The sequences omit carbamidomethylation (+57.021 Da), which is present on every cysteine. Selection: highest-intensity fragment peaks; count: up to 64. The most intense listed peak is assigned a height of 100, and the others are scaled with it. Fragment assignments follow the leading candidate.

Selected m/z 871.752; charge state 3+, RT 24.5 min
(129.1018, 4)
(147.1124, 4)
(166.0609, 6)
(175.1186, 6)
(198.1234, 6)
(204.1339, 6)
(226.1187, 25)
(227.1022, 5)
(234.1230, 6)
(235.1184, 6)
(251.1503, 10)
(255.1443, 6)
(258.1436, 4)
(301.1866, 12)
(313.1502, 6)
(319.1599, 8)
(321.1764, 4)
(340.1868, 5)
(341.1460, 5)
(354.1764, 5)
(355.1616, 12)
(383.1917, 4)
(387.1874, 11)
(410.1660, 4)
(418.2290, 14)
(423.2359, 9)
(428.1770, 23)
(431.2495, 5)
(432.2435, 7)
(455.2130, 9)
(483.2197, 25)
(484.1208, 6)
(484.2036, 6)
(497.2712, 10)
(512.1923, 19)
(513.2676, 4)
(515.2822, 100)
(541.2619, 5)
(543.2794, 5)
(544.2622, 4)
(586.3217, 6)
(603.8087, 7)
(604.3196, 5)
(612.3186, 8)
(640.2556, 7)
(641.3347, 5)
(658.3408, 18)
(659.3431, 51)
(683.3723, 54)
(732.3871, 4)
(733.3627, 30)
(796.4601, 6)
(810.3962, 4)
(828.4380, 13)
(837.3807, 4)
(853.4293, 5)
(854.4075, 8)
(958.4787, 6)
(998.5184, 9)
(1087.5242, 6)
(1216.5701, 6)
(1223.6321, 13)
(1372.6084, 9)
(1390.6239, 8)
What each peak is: 129.1018: y1-H2O; 147.1124: y1; 198.1234: internal-PQ-CO; 226.1187: internal-PQ; 227.1022: internal-Q(deam)P; 235.1184: internal-HP; 251.1503: b2; 258.1436: y5(2+); 313.1502: internal-SPQ; 321.1764: y3; 354.1764: internal-PQQ; 355.1616: internal-QQ(deam)P; 418.2290: y4; 428.1770: internal-PQSD; 483.2197: internal-PQQQ(deam); 484.2036: internal-Q(deam)PQE; 497.2712: y5-H2O; 515.2822: y5; 541.2619: internal-PQSDI; 544.2622: b9(2+); 586.3217: y6; 603.8087: y12-NH3(2+); 604.3196: b5; 612.3186: y12(2+); 683.3723: y7; 733.3627: b6; 796.4601: y8; 958.4787: b8; 998.5184: y10; 1087.5242: b9; 1216.5701: b10; 1223.6321: y12; 1372.6084: b12-H2O; 1390.6239: b12
Ranking:
1. IHPQQQ(deam)PQEESSPQSDIPAPPSSK (prob. 85%)
2. anything else (prob. 15%)
Mods: deamidation on Q6
Monoisotopic mass: 2612.2354 Da
Explained intensity: 63%
Backbone bonds with an ion: 15 of 23
Taxon: Homo sapiens
Neutral mass: 2612.234 Da
Residues the ladder does not order: I1-H2, P3-Q5, P7-Q8, P13-Q14, S15-D16

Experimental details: The sample was taken from Homo sapiens. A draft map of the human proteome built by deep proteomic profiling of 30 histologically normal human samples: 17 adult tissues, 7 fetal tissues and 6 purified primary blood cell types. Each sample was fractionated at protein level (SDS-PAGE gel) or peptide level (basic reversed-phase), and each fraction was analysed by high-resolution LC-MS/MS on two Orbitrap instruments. Recorded for this sample: clinical group: histologically normal; time: adult; material: monocytes; extract: basic reversed-phase peptide fractionation; method: basic reversed-phase fractionation, LTQ Orbitrap Elite; fraction: 27. Protease used: trypsin. Dissociation method: HCD.